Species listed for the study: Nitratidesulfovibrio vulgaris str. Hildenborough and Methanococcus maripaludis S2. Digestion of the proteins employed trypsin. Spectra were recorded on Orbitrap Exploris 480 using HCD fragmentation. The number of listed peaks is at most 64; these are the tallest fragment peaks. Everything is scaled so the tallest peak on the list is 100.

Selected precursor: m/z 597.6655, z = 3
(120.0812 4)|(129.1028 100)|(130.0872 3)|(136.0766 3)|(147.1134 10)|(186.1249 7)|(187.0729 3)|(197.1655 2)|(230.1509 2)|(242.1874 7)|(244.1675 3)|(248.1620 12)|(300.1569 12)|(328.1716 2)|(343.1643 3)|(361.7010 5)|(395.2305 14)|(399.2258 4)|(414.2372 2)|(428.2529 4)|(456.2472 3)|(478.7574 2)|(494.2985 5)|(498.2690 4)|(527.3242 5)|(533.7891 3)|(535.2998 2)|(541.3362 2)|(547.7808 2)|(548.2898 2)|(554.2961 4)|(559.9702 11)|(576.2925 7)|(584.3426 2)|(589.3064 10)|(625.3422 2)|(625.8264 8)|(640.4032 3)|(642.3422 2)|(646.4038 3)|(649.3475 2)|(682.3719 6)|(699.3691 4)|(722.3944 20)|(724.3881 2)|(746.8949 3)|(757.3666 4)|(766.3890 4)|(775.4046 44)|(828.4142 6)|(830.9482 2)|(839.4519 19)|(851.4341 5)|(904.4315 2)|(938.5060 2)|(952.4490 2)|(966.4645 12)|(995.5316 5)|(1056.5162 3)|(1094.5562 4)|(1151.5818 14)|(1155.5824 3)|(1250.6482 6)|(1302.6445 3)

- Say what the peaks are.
  147.1134	y1
248.1620	y2
395.2305	y3
494.2985	y4
625.3422	y5
722.3944	y6
361.7010	y6++
851.4341	y7
966.4645	y8
1094.5562	y9
547.7808	y9++
1151.5818	y10
576.2925	y10++
1250.6482	y11
625.8264	y11++
682.3719	y12++
746.8949	y13++
775.4046	y14++
839.4519	y15++
559.9702	y15+++
242.1874	b2
428.2529	b4
541.3362	b5
640.4032	b6
535.2998	b10++
649.3475	b12++
129.1028	y1-H2O
130.0872	y1-NH3
230.1509	y2-H2O
186.1249	internal KG
187.0729	internal GE
300.1569	internal GEI
328.1716	internal PMV
399.2258	internal GEIV
120.0812	imm. F

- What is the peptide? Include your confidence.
  IKGEIVGKDEPMVFTK
Confidence in the match: very strong, 99%
Could also be: none